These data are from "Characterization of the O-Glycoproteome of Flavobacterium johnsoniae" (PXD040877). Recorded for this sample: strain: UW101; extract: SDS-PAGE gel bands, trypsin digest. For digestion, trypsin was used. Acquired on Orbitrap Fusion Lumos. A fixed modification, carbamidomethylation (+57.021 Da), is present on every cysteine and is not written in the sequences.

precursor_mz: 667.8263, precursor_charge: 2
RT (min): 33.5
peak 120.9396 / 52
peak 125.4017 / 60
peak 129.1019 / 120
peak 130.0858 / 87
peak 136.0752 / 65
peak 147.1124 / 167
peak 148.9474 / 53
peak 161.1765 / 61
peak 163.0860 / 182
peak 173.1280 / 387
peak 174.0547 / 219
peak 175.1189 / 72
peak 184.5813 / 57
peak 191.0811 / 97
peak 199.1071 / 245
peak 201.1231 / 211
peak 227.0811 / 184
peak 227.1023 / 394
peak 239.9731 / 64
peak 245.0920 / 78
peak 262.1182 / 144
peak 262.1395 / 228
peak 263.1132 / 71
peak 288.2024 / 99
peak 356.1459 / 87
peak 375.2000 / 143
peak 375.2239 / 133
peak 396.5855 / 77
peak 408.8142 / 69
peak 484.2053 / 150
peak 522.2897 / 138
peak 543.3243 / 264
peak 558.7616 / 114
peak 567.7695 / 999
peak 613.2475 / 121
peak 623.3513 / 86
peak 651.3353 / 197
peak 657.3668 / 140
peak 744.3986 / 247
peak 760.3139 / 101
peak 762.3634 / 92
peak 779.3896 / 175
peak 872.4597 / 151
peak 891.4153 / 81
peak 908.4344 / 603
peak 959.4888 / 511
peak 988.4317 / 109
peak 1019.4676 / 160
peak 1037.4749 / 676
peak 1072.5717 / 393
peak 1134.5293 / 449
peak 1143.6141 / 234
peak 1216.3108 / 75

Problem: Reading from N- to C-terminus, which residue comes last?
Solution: Lysine, K.

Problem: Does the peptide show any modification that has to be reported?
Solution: No modifications to list.

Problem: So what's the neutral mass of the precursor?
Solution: Mass (neutral) 1333.638 Da, computed as (m/z − 1.00728) × 2.

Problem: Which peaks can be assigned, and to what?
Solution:
  129.1019 y1-H2O
  130.0858 y1-NH3
  147.1124 y1
  173.1280 a2
  199.1071 internal-PE-CO
  201.1231 b2
  227.1023 internal-PE
  262.1395 y2
  356.1459 internal-PEE
  375.2239 y3
  484.2053 internal-PEEQ
  522.2897 y4
  558.7616 y9-H2O(2+)
  567.7695 y9(2+)
  613.2475 internal-PEEQE
  651.3353 y5
  760.3139 internal-PEEQEF
  762.3634 y6-NH3
  779.3896 y6
  891.4153 y7-NH3
  908.4344 y7
  1019.4676 y8-H2O
  1037.4749 y8
  1134.5293 y9

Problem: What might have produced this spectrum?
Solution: ISPEEQEFLDK
Conf.: high